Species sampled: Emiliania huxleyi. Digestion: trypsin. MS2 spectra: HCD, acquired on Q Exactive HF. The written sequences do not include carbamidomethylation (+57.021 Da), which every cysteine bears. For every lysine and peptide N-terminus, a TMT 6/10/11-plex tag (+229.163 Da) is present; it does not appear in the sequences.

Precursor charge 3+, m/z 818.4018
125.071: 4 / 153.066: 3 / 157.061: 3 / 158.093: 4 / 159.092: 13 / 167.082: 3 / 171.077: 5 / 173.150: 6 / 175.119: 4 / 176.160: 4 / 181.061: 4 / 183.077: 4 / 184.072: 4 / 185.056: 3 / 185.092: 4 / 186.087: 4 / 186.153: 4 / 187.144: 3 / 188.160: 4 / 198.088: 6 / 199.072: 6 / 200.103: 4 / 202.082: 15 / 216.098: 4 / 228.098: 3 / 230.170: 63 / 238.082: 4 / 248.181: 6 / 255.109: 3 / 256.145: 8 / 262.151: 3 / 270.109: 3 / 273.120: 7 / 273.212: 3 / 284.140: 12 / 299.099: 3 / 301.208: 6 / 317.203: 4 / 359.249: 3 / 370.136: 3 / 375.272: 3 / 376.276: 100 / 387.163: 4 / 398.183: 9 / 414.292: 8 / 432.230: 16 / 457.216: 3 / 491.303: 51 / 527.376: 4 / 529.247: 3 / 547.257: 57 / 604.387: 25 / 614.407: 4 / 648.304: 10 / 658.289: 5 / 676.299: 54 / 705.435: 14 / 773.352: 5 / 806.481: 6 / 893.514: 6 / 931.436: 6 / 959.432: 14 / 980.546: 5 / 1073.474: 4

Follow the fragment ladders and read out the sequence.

Since the precursor at m/z 818.4018 has charge 3+, its neutral mass is 2452.184 Da.

y-ion series, C-terminus onward, starting at 19.018 (water plus a proton):
y1 376.276: +357.258 = K(+229.16)
y2 491.303: +115.027 = D
y3 604.387: +113.084 = L/I
y4 705.435: +101.048 = T
y5 806.481: +101.046 = T
y6 893.514: +87.033 = S
y7 980.546: +87.032 = S
Last y -> MH+ (whole peptide): 1472.64 = a gap, left open

b ions in order from the N-terminus, measured from a proton (1.007):
b1 317.203: +316.196 = S with the terminal +229.16
b2 432.230: +115.027 = D
b3 547.257: +115.027 = D
b4 676.299: +129.042 = E
b5 773.352: +97.053 = P
b6 959.432: +186.080 = W
b7 1073.474: +114.042 = N

b 1073.474 plus y 980.546 differs from the neutral mass plus two protons by 400.18 = a gap, left open

Putting the steps together: SDDEPWN(400.18 Da)SSTTLDK. This is not a full sequence. I and L are not distinguished.

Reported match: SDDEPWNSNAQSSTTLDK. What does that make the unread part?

- SNAQ: calculated 400.171, observed 400.18
Total: 2452.176 Da calculated, 2452.184 Da from the precursor.

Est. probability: 99%
Ion assignments: 376.276 (y1) | 230.170 (whole tag) | 547.257 (b3) | 676.299 (b4) | 491.303 (y2) | 604.387 (y3) | 432.230 (b2) | 202.082 (int(NS)) | 959.432 (b6) | 705.435 (y4) | 159.092 (imm W) | 284.140 (int(PW)) | 648.304 (a4) | 398.183 (int(PWN)) | 256.145 (int(PW-CO)) | 273.120 (int(SNA)) | 931.436 (a6) | 806.481 (y5) | 198.088 (int(QS-H2O)) | 893.514 (y6) | 773.352 (b5) | 980.546 (y7) | 658.289 (b4-H2O) | 216.098 (int(QS)) | 200.103 (int(AQ)) | 317.203 (b1) | 387.163 (int(NSNA)) | 158.093 (int(NA-CO)) | 1073.474 (b7) | 186.087 (int(NA)) | 184.072 (int(NS-H2O)) | 529.247 (b3-H2O) | 255.109 (int(SNA-H2O)) | 359.249 (y1-NH3)